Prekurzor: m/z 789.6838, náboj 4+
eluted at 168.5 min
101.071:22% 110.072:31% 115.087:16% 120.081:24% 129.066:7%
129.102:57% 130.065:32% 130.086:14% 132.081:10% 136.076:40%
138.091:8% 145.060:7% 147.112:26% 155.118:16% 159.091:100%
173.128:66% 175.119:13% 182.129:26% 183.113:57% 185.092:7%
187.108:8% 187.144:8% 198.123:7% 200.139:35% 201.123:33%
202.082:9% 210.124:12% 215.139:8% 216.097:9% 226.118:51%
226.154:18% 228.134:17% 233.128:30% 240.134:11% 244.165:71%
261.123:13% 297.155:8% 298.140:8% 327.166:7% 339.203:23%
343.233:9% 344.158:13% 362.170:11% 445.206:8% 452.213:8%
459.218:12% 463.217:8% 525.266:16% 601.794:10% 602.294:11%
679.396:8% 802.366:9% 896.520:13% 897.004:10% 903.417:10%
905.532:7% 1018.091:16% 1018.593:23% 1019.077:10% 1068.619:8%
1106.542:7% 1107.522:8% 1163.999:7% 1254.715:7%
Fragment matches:
  147.112 y1
  244.165 y2
  343.233 y3
  1254.715 y10
  905.532 y15++
  1018.091 y17++
  1068.619 y18++
  201.123 b2
  459.218 b5
  129.102 y1-H2O
  130.086 y1-NH3
  226.154 y2-H2O
  896.520 y15-H2O++
  183.113 b2-H2O
  240.134 b3-H2O
  327.166 b4-H2O
  802.366 b8-H2O
  903.417 b9-H2O
  173.128 a2
  145.060 int(SG)
  198.123 int(PQ-CO)
  200.139 int(IN-CO)
  202.082 int(SN)
  226.118 int(PQ)
  228.134 int(IN)
  233.128 int(PY-CO)
  261.123 int(PY)
  339.203 int(PQI)
  344.158 int(PYT-H2O)
  362.170 int(PYT)
  463.217 int(PYTT)
  101.071 Q immonium
  136.076 Y immonium
  159.091 W immonium
  1018.593 y17++ M+1
Candidate peptides:
  LSGSNPYTTVTPQIINSKWEKVQQLVPK: very likely, 90%
Mods: none | Chemical formula: C143H231N37O43 | Precursor mass error: +1.1 ppm | Intensity explained: 71% | Bonds covered: 9 of 27 | Protein match: Alpha-actinin-4 (ACTN4, O43707) | Protein positions: 605-632 | Observed mass: 3154.706 Da

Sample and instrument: The material is from Homo sapiens. Sample details: material: primary fibroblasts; treatment: untreated control; extract: nuclear protein fraction; method: LC-MS/MS Q Exactive, data-dependent, label-free. Proteolytic enzyme: trypsin. Precursor fragmentation: HCD.